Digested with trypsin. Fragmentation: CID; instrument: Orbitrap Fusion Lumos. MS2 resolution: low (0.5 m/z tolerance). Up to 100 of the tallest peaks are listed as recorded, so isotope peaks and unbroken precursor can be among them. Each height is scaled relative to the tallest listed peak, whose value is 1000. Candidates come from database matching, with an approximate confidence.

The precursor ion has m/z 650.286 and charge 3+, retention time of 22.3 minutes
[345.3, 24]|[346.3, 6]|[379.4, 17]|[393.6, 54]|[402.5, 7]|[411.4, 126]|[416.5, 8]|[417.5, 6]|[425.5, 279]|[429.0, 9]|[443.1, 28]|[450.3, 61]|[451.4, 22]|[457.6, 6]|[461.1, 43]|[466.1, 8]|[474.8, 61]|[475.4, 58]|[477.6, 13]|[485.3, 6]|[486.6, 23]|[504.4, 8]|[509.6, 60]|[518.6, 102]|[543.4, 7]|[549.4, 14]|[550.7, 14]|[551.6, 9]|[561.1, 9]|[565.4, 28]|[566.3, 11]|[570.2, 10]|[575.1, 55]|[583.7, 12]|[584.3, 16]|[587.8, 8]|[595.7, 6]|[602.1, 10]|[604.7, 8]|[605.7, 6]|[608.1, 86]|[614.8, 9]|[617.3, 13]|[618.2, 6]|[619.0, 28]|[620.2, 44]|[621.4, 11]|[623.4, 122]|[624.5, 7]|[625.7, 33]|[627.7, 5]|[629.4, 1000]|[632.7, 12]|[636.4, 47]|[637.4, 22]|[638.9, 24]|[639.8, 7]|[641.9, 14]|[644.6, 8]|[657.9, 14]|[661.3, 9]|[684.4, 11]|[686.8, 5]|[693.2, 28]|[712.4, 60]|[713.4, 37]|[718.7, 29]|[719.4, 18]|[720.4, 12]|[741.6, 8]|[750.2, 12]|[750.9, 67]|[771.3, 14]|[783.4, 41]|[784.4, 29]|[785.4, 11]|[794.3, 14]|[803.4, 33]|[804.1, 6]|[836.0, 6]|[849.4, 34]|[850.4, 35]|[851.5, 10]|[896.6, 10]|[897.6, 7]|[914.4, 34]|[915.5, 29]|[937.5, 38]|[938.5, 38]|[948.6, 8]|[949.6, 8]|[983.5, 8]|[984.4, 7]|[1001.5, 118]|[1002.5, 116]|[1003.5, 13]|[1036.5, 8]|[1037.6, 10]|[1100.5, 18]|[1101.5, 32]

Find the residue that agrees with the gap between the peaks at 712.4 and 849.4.
Taking the difference yields 137.0, in agreement with histidine (H), residue mass 137.1.

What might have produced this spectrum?
* [TMT6plex]-DM[Oxidation]GYHVSMM[Oxidation]ADSTSR: probable, 95%

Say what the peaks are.
y4 450.3, y5 565.4, y6 636.4, y7 783.4, y8 914.4, y9 1001.5, b4 712.4, b5 849.4, b5²⁺ 425.5, b6²⁺ 474.8, b7²⁺ 518.6, y4 M+1 451.4, y5 M+1 566.3, y6 M+1 637.4

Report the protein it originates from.
V-type proton ATPase catalytic subunit A (ATP6V1A, P38606), residues 339 to 353.

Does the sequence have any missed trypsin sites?
No site was missed.